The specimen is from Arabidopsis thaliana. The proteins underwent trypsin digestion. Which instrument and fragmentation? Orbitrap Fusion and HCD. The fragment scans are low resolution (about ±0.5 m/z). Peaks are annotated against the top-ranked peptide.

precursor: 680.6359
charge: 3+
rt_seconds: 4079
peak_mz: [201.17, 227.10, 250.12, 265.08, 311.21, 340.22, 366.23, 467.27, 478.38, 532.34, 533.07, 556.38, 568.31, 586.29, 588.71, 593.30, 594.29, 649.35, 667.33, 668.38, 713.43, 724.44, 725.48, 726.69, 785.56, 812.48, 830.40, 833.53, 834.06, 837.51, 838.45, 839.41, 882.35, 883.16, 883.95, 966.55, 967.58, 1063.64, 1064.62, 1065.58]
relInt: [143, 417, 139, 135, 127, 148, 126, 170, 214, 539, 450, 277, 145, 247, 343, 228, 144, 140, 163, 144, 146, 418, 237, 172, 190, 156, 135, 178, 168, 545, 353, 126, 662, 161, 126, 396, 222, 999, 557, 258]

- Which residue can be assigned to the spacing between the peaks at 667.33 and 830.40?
  That is a gap of 163.07, so it matches tyrosine (Y) (residue mass 163.06).

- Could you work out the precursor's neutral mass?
  2038.886 Da, from (m/z − 1.00728) × 3.

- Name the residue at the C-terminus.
  Lysine, written K.

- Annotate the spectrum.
  y4 478.38 | y5 593.30 | y6 724.44 | y7 837.51 | y8 966.55 | y9 1063.64 | y9++ 532.34 | b2 201.17 | b6 667.33 | b7 830.40 | b6-H2O 649.35 | b7-H2O 812.48 | y6 M+1 725.48 | y7 M+1 838.45 | y8 M+1 967.58 | y9 M+1 1064.62

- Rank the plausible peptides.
  VTYTSDYFPELMDMAEK - 0.99

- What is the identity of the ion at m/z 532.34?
  m/z 532.34 = y9++; the last 9 residues (PELMDMAEK), charge 2+.

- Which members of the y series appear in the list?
  y4, y5, y6, y7, y8 and y9.

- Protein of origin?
  Glutamate--tRNA ligase, cytoplasmic (At5g26710, O82462), residues 282 to 298 (other genes whose proteins hold it: 3).

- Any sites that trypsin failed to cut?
  No missed sites.